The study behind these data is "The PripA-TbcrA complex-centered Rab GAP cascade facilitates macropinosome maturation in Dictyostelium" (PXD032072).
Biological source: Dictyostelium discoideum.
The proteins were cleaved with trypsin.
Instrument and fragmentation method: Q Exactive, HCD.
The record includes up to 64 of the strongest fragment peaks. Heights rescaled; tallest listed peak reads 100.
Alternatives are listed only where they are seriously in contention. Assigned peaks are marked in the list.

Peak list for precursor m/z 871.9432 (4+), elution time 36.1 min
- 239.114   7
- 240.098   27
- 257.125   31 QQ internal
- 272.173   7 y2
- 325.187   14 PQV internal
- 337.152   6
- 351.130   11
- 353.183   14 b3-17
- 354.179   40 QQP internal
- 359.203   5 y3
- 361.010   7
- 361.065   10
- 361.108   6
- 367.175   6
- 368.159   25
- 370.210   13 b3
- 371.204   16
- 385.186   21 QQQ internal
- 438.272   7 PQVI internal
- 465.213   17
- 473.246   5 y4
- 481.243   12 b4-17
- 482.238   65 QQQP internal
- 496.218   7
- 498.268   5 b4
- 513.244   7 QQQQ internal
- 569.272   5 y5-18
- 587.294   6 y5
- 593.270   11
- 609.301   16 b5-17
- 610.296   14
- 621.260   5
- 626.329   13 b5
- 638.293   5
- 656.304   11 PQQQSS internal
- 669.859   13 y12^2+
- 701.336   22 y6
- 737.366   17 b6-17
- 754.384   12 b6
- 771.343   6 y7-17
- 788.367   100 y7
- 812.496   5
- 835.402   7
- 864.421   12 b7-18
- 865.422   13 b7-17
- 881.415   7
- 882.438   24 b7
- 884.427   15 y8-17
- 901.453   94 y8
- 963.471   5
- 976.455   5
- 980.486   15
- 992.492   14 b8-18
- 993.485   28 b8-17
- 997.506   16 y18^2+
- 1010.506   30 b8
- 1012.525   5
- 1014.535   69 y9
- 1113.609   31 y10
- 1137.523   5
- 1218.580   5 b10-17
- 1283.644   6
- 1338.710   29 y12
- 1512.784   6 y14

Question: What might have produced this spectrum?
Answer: QLQQQQQQPQQQPQQQSSPQVIISNNNSPR [probable, 95%]

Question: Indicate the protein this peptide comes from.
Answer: PH domain-containing protein DDB_G0275795 (DDB_G0275795, Q1ZXL0), residues 430 to 459.

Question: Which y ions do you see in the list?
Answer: y2, y3, y4, y5, y6, y7, y8, y9, y10, y12, y14 and y18.

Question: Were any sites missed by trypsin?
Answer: The peptide contains none.

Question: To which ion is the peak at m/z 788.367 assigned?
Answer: The m/z 788.367 peak is y7, meaning the last 7 residues (SNNNSPR), charge 1+.